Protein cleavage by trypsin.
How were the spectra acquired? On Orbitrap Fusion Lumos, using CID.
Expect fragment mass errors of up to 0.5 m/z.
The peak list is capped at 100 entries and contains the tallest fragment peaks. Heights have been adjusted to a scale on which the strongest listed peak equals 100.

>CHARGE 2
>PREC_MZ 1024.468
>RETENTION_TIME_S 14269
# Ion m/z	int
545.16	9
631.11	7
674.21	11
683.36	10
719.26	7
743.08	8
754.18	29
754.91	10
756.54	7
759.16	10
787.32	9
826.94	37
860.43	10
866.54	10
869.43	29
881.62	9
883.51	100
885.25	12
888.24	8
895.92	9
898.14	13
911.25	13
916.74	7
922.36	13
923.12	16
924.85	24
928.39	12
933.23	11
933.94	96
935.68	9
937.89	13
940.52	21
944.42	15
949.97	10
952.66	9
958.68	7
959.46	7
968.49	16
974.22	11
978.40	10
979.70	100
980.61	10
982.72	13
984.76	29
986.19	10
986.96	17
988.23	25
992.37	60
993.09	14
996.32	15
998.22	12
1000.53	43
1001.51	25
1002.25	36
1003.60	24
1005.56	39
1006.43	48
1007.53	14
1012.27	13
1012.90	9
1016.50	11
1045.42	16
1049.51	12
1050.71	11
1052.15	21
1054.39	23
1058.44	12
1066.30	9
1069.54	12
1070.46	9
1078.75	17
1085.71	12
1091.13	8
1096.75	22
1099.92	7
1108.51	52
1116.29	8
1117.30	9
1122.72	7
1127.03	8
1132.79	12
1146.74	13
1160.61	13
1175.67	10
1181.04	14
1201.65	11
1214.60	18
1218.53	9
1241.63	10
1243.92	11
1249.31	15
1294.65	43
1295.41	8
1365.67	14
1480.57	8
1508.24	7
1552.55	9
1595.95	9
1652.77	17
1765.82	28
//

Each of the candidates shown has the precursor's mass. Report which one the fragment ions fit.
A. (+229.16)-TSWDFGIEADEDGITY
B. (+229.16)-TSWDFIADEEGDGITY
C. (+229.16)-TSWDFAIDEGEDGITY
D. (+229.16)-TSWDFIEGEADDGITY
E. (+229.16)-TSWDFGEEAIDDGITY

D

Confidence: 99%
Fragment annotation:
y6 683.36
y7 754.18
y8 883.51
y9 940.52
y10 1069.54
b4 719.26
b5 866.54
b6 979.70
b7 1108.51
b9 1294.65
b10 1365.67
b11 1480.57
b13 1652.77
b14 1765.82
y9-18 922.36
b6 M+1 980.61
y10 M+1 1070.46